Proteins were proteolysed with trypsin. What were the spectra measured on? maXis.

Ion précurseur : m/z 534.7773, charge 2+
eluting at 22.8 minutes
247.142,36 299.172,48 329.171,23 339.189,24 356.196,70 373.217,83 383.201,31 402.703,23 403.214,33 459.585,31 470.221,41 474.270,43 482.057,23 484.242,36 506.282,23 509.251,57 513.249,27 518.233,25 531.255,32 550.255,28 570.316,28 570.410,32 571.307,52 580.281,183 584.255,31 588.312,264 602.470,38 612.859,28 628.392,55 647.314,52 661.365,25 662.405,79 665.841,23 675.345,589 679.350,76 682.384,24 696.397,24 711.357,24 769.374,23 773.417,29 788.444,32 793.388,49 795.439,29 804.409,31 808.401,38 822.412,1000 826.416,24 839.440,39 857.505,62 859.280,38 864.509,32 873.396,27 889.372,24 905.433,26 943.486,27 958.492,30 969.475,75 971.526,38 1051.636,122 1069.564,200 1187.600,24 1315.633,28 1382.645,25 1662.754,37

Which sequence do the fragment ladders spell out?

For the precursor at m/z 534.7773 in charge state 2+, the neutral mass is 1067.540 Da.

y series, C-terminal residue first, counted from water plus a proton (19.018):
y(n) 373.217: +354.199 = a gap that this step does not resolve
y(n) 474.270: +101.053 = T
y(n) 588.312: +114.042 = N
y(n) 675.345: +87.033 = S
y(n) 822.412: +147.067 = F
y(n) 969.475: +147.063 = F
From the end of the y ladder to the whole peptide (MH+): 99.07 = V

b series | from N-terminus | start H+ (1.007):
b2 247.142: +246.135 = a gap (could be F + V, in either order)
b(n) 793.388: +546.246 = a gap that this step does not resolve
How far from the last b ion to MH+ minus water? 257.15 = a gap (could be E + K, or R + T, in either order)

b 793.388 plus y 373.217 differs from the neutral mass plus two protons by 97.05 = P

Reading, N- to C-terminus: VFFSNTP<gap 257.15> (unresolved stretches are given as masses).

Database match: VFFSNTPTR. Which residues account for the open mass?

257.15 Da is TR, whose residues add up to 257.149.
Whole peptide: calculated 1067.540 Da, measured 1067.540.

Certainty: confident, 99%
Peak identities: {"247.142": "b2", "329.171": "y6-18^2", "356.196": "y3-17", "373.217": "y3", "402.703": "y7-18^2", "474.270": "y4", "588.312": "y5", "675.345": "y6", "793.388": "b7", "804.409": "y7-18", "822.412": "y7", "969.475": "y8"}